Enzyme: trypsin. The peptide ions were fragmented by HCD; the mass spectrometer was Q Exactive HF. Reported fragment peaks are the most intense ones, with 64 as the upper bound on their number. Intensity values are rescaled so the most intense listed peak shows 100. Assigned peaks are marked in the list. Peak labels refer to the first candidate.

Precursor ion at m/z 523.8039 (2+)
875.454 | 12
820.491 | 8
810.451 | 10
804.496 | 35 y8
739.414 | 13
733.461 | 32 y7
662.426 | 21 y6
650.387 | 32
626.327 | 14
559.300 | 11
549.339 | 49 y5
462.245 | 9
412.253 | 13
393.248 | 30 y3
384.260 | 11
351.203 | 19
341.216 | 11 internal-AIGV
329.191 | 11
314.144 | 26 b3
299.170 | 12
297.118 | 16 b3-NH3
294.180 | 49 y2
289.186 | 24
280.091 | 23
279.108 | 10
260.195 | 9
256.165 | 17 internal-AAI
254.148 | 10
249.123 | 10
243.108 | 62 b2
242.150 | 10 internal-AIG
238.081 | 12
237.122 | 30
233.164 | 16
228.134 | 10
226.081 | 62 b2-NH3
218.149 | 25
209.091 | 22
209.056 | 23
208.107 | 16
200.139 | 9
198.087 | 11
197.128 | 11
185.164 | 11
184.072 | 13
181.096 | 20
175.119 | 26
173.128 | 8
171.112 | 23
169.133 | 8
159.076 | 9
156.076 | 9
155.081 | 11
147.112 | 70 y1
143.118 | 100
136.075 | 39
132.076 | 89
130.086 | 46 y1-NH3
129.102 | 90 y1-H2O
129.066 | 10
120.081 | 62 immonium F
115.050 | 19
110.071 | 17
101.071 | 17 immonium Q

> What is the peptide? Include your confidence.
NQAAIGVVFK
Confidence in the match: 99%

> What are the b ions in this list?
b2 and b3.

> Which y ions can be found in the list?
y1, y2, y3, y5, y6, y7 and y8.